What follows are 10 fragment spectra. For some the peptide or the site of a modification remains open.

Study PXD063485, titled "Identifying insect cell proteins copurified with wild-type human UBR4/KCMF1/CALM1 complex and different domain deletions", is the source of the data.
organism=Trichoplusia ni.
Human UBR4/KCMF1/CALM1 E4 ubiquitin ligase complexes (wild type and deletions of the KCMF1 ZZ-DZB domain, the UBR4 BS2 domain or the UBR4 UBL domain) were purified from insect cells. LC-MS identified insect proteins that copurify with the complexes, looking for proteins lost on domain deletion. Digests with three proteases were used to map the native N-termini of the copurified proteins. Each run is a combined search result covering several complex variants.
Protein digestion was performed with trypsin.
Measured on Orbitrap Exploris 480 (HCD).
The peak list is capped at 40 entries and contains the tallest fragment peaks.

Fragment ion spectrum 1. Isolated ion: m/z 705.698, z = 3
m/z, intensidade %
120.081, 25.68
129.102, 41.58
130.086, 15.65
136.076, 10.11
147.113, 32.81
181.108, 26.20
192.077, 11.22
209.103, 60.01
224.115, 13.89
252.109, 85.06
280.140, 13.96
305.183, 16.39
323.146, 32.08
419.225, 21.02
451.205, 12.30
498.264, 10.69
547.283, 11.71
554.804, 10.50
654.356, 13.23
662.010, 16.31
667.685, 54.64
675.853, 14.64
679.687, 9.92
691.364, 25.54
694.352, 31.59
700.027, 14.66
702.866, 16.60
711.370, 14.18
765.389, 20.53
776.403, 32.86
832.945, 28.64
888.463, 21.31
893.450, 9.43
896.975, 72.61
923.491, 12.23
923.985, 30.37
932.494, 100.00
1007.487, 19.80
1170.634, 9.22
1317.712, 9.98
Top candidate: (+43.01)-AHAQIFRQINQAFQNGTK
Estimated probability: 0.85
Neutral mass: 2114.072 Da
Fragment assignments: 120.081 immonium F, 129.102 y1-H2O, 130.086 y1-NH3, 147.113 y1, 181.108 int(HA-CO), 209.103 int(HA), 224.115 a2, 252.109 b2, 305.183 y3, 323.146 b3, 419.225 y4, 451.205 b4, 498.264 b8^2+, 547.283 y5, 554.804 b9^2+, 667.685 y17^3+, 675.853 b11^2+, 694.352 y6, 700.027 p-NH3^3+, 702.866 y12^2+, 765.389 y7, 776.403 y13^2+, 832.945 y14^2+, 888.463 y15-NH3^2+, 893.450 y8, 896.975 y15^2+, 923.491 y16-H2O^2+, 923.985 y16-NH3^2+, 932.494 y16^2+, 1007.487 y9

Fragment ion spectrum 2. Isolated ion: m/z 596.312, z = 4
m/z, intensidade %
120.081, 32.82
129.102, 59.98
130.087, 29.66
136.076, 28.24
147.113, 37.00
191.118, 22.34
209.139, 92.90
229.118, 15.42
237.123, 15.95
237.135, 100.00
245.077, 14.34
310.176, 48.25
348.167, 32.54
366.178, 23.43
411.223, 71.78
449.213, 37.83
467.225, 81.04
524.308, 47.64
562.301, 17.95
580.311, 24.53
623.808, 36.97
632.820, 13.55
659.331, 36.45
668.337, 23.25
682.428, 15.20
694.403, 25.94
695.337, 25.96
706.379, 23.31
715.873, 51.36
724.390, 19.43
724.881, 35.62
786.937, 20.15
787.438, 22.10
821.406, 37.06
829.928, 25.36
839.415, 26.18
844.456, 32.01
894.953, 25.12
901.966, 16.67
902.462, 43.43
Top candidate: HVETLDDGQLRALLD(-18.01)EAITYK
Estimated probability: 0.75
Neutral mass: 2381.219 Da
Fragment assignments: 129.102 y1-H2O, 130.087 y1-NH3, 136.076 immonium Y, 147.113 y1, 209.139 a2, 229.118 int(VE), 237.135 b2, 310.176 y2, 366.178 b3, 411.223 y3, 449.213 b4-H2O, 467.225 b4, 524.308 y4, 562.301 b5-H2O, 580.311 b5, 623.808 b11-H2O^2+, 632.820 b11^2+, 659.331 b12-H2O^2+, 668.337 b12^2+, 694.403 y12^2+, 695.337 b6, 706.379 y6-H2O, 715.873 b13-H2O^2+, 724.390 y6, 724.881 b13^2+, 786.937 y14^2+, 787.438 y14^2+ isotope, 821.406 y7, 829.928 b15^2+, 844.456 y15^2+, 901.966 y16^2+

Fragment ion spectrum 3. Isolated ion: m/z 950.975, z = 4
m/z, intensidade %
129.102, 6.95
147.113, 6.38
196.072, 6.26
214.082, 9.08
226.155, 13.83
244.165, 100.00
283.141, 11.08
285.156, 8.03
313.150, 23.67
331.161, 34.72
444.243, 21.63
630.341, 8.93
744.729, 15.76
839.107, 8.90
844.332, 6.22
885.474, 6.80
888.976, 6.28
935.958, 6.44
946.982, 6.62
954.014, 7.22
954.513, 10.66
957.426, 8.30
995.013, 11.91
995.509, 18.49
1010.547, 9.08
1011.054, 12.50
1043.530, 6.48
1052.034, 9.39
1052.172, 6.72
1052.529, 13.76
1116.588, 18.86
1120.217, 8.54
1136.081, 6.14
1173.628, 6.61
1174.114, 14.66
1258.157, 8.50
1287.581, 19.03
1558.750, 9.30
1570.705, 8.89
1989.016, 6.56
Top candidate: (+43.01)-TSVIWYHNENPANPDIHNTVRATLNGNVSLADPK
Estimated probability: 0.40
Neutral mass: 3799.871 Da
Fragment assignments: 129.102 y1-H2O, 147.113 y1, 214.082 b2-H2O, 226.155 y2-H2O, 244.165 y2, 283.141 int(NPA), 285.156 int(LNG), 313.150 b3-H2O, 331.161 b3, 444.243 b4, 630.341 y6, 744.729 y21^3+, 885.474 y17^2+, 954.014 y18^2+, 954.513 y18^2+ isotope, 1010.547 y19^2+, 1011.054 y19^2+ isotope, 1116.588 y21^2+, 1173.628 y22^2+, 1287.581 b10

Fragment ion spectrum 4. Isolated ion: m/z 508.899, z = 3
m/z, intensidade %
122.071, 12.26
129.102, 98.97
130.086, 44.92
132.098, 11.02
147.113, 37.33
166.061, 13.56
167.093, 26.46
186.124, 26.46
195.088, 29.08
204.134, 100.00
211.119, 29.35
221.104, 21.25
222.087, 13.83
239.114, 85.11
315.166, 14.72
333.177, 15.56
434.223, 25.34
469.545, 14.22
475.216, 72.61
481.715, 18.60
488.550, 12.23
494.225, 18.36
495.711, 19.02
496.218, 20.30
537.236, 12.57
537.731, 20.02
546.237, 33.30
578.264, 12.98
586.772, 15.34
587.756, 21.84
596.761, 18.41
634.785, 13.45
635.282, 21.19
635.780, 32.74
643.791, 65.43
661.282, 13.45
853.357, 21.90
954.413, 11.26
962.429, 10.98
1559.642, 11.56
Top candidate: THNTH(+57.02)QWETEGK
Estimated probability: 0.70
Neutral mass: 1523.675 Da
Fragment assignments: 129.102 y1-H2O, 130.086 y1-NH3, 147.113 y1, 167.093 y3^2+, 186.124 y2-H2O, 204.134 y2, 211.119 a2, 221.104 b2-H2O, 239.114 b2, 315.166 y3-H2O, 333.177 y3, 434.223 y4, 475.216 y11^3+, 481.715 b7^2+, 537.236 b8-H2O^2+, 546.237 b8^2+, 586.772 y9^2+, 587.756 b9-H2O^2+, 596.761 b9^2+, 634.785 y10-H2O^2+, 635.282 y10-NH3^2+, 635.780 y10-NH3^2+ isotope, 643.791 y10^2+, 661.282 b10^2+, 962.429 b7

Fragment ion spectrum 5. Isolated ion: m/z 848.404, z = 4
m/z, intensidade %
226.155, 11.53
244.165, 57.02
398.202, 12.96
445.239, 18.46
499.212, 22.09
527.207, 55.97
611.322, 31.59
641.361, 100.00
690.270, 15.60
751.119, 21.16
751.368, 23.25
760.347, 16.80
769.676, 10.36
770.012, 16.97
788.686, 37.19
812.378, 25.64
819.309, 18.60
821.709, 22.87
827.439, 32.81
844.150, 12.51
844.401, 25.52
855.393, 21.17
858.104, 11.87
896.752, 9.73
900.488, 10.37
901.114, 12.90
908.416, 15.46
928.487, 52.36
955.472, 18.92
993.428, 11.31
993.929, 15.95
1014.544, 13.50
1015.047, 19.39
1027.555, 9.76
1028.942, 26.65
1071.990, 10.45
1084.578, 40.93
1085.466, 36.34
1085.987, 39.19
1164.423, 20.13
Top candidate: C(+39.99)FVHYETEDQAVETRHALHGVTWPVSNPK
Estimated probability: 0.70
Neutral mass: 3389.587 Da
Fragment assignments: 226.155 y2-H2O, 244.165 y2, 398.202 int(PVSN), 445.239 y4, 499.212 a4, 527.207 b4, 611.322 y11^2+, 641.361 y6, 690.270 b5, 751.119 y26^4+, 751.368 y26^4+ isotope, 769.676 b19^3+, 770.012 b19^3+ isotope, 788.686 b20^3+, 819.309 b6, 821.709 b21^3+, 827.439 y7, 844.150 p-NH3^4+, 844.401 p-NH3^4+ isotope, 855.393 b22^3+, 858.104 y23^3+, 900.488 y16^2+, 901.114 y24^3+, 928.487 y8, 955.472 y25^3+, 993.428 b16^2+, 993.929 b16^2+ isotope, 1014.544 y18^2+, 1015.047 y18^2+ isotope, 1027.555 y9, 1028.942 b17^2+, 1084.578 y10, 1164.423 b9

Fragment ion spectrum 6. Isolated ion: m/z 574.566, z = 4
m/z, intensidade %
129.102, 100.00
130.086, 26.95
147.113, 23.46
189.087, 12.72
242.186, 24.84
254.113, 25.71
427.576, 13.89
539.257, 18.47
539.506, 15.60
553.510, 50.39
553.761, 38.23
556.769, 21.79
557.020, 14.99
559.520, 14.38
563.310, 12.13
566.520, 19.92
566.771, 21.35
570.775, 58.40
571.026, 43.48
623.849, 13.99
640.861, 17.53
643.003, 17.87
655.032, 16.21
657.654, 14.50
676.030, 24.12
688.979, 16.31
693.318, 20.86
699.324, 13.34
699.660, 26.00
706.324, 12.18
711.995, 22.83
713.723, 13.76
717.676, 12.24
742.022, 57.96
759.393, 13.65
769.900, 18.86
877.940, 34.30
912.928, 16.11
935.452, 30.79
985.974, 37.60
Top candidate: (+57.02)-VLVHNVRELEILM(+15.99)MQNRK
Estimated probability: 0.10
Other contenders: VLVH(+57.02)NVRELEILM(+15.99)MQNRK 0.10; (+57.02)-VLVHNVRELEILMM(+15.99)QNRK 0.05
Same sequence; the site is what is uncertain.
Neutral mass: 2294.235 Da
Fragment assignments, assuming the first: 129.102 a1, 130.086 y1-NH3, 147.113 y1, 242.186 a2, 623.849 b10^2+, 643.003 y15^3+, 676.030 y16^3+, 713.723 y17^3+, 759.393 y6-CH4SO

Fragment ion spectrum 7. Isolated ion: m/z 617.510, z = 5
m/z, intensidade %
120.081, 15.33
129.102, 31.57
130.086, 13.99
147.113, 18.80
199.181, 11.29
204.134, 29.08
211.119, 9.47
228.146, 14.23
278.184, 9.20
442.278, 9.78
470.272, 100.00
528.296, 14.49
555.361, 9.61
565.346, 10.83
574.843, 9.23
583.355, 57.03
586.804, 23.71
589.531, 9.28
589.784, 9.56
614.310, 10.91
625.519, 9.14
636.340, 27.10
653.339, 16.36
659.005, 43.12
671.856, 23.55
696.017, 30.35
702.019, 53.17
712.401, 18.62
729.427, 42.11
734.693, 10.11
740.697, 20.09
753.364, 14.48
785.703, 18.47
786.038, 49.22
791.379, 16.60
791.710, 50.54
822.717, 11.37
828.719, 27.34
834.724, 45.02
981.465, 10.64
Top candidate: ARIELENGDE(-18.01)EERFAAVVRPQDGASSAGK
Estimated probability: 0.10
Other contenders: ARIELENGDEE(-18.01)ERFAAVVRPQDGASSAGK 0.10; ARIELENGDEEE(-18.01)RFAAVVRPQDGASSAGK 0.10
Same sequence; the site is what is uncertain.
Neutral mass: 3082.514 Da
Fragment assignments, assuming the first: 120.081 immonium F, 129.102 y1-H2O, 130.086 y1-NH3, 147.113 y1, 204.134 y2, 211.119 b2-NH3, 228.146 b2, 442.278 a4, 470.272 b4, 555.361 a5, 565.346 b5-H2O, 583.355 b5, 586.804 y12^2+, 636.340 y13^2+, 659.005 y19^3+, 671.856 y14^2+, 696.017 y20^3+, 712.401 b6, 753.364 y22^3+, 791.379 y23^3+, 981.465 b9-NH3

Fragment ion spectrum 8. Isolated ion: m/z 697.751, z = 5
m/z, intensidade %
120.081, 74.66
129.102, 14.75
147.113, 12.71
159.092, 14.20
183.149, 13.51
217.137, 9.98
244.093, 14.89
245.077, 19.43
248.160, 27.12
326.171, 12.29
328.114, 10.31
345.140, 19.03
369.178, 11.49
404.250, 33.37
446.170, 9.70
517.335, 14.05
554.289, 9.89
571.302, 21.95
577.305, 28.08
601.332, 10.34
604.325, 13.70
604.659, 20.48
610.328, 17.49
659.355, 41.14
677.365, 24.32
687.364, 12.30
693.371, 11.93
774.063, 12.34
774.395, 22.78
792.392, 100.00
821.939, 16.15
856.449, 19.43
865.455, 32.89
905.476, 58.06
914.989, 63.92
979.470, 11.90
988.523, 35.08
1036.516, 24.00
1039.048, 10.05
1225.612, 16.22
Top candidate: WAREH(+57.02)LEKPIPIDSVFTQDEMIDC(+57.02)IGVTK
Estimated probability: 0.50
Other contenders: WARE(+57.02)HLEKPIPIDSVFTQDEMIDC(+57.02)IGVTK 0.15; (+57.02)-WAREHLEKPIPIDSVFTQDEMIDC(+57.02)IGVTK 0.10
Same sequence; the site is what is uncertain.
Neutral mass: 3483.719 Da
Fragment assignments, assuming the first: 120.081 immonium F, 129.102 y1-H2O, 147.113 y1, 159.092 immonium W, 244.093 int(QD), 245.077 int(DE), 248.160 y2, 326.171 int(PID), 345.140 int(TQD), 369.178 b5^2+, 404.250 y4, 446.170 int(DC(+57.02)IG), 517.335 y5, 554.289 b8^2+, 577.305 b14^3+, 610.328 b15^3+, 659.355 b10^2+, 677.365 y6, 774.063 b19^3+, 774.395 b19^3+ isotope, 792.392 y7, 821.939 b13^2+, 856.449 b14-H2O^2+, 865.455 b14^2+, 905.476 y8, 914.989 b15^2+, 979.470 b7, 988.523 b16^2+, 1036.516 y9, 1039.048 b17^2+

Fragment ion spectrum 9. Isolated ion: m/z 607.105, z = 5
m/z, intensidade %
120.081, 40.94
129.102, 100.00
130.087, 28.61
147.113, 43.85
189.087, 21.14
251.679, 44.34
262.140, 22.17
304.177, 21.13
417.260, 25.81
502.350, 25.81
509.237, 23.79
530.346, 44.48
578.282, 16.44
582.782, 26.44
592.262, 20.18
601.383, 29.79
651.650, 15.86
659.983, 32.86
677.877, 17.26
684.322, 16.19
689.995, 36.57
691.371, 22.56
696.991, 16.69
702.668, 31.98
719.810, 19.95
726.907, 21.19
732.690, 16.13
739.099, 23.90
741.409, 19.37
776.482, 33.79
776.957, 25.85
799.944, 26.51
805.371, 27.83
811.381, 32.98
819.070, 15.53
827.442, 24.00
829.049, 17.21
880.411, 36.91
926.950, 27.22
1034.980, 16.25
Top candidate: FRLIAED(-18.01)VQGRNVLC(+57.02)NFHGMDLTTDK
Estimated probability: 0.55
Other contenders: FRLIAE(-18.01)DVQGRNVLC(+57.02)NFHGMDLTTDK 0.35
Same sequence; the site is what is uncertain.
Neutral mass: 3030.489 Da
Fragment assignments, assuming the first: 120.081 immonium F, 129.102 y1-H2O, 130.087 y1-NH3, 147.113 y1, 262.140 y2, 304.177 b2, 417.260 b3, 502.350 a4, 509.237 y9^2+, 530.346 b4, 601.383 b5, 659.983 y17^3+, 691.371 b12^2+, 702.668 y18^3+, 719.810 y12^2+, 805.371 y7-H2O, 819.070 b21^3+, 827.442 b7, 880.411 y8

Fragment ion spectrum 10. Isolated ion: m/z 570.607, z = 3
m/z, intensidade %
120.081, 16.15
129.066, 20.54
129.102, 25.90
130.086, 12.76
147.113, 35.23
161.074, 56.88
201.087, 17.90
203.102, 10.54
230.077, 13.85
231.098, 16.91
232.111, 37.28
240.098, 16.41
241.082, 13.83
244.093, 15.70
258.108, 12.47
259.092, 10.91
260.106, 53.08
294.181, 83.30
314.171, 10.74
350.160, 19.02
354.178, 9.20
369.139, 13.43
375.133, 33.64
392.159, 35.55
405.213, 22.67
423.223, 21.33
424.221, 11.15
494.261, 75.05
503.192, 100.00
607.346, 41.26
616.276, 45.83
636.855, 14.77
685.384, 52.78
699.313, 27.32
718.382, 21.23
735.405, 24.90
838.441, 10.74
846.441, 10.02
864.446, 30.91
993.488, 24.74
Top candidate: (+57.02)-MADQLTEEQIAEFK
Estimated probability: 0.70
Neutral mass: 1708.799 Da
Fragment assignments: 120.081 immonium F, 129.102 y1-H2O, 130.086 y1-NH3, 147.113 y1, 161.074 a1, 201.087 int(AE), 203.102 int(TE-CO), 231.098 int(TE), 232.111 a2, 240.098 int(EQ-H2O), 241.082 int(EE-H2O), 244.093 int(DQ), 258.108 int(EQ), 259.092 int(EE), 260.106 b2, 294.181 y2, 314.171 int(IAE), 375.133 b3, 405.213 y3-H2O, 423.223 y3, 494.261 y4, 503.192 b4, 607.346 y5, 616.276 b5, 699.313 b6-H2O, 718.382 y6-NH3, 735.405 y6, 846.441 y7-H2O, 864.446 y7, 993.488 y8